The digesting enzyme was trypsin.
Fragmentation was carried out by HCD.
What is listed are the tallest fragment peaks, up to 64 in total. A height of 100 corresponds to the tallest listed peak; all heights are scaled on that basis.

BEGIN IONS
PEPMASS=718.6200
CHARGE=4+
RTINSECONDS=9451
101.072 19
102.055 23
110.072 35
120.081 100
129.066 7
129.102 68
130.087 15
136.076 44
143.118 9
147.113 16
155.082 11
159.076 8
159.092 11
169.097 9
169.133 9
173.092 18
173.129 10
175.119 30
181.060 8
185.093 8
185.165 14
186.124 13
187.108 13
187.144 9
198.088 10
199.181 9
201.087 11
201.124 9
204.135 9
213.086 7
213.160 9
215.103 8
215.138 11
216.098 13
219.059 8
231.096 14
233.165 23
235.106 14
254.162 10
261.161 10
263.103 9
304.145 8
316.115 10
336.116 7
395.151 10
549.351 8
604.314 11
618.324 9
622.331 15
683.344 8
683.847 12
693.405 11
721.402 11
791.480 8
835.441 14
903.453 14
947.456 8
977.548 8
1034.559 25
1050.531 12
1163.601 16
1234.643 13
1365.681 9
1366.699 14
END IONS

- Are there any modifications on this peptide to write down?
  No, none to report.

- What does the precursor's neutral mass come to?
  2870.451 Da, from (m/z − 1.00728) × 4.

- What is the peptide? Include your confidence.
  * RPPPSSVNTGGITEIMAEGGELEFVKR (99%)

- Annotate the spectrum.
  120.081 [imm F], 175.119 [y1], 1034.559 [y9], 102.055 [imm E], 622.331 [b6], 835.441 [b8], 216.098 [int. TGG], 1234.643 [y11], 1050.531 [b11], 683.847 [y12^2+ iso1], 693.405 [a7], 721.402 [b7], 604.314 [b6-H2O], 198.088 [int. TGG-H2O], 254.162 [b2], 1365.681 [y12], 791.480 [y6], 683.344 [y12^2+], 549.351 [y4], 977.548 [y8]

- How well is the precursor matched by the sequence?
  Computed m/z 718.6222, giving -3.0 ppm error.

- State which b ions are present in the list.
  b2, b6, b7, b8 and b11.

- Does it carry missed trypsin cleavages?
  1 missed: after K26.

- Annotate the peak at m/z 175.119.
  The peak at m/z 175.119 is assigned to y1, which represents the last residue (R), charge 1+.